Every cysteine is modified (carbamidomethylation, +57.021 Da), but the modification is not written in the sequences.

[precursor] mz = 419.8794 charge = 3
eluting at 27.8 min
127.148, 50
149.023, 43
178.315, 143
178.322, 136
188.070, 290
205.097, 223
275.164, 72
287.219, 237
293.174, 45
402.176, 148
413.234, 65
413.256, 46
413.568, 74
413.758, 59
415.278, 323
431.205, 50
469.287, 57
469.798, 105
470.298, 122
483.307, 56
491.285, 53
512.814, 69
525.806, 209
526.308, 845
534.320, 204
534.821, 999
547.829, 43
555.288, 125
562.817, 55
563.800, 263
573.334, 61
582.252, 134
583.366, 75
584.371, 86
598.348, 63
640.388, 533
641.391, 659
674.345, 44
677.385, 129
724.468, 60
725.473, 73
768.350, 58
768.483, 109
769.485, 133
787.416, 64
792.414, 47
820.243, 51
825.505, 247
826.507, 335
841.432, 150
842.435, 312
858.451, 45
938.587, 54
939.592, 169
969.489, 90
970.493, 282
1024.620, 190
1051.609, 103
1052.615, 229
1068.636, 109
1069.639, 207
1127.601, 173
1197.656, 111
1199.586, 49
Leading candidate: TNYADSVKGRF
Probability: 90%
Other candidates: none in contention
Molecular formula: C55H84N16O18 | Error: +1.1 ppm | Explained intensity: 6% | Bonds covered: 4 of 10 | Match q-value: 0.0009 | Organism: Homo sapiens | Observed mass: 1256.616 Da | Order taken from the database: T1-A4, S6-V7, K8-R10
Assignments:
431.205 b8-18^2+
491.285 z4
555.288 c10^2+
582.252 c5
677.385 z6
768.350 c7
792.414 z7

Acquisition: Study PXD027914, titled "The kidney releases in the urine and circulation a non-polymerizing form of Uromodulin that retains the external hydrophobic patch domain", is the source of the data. The sample is from Homo sapiens. Sample conditions: method: Orbitrap Fusion Lumos, chymotrypsin digest, EThcD. Protease used: chymotrypsin. Fragmentation method: EThcD.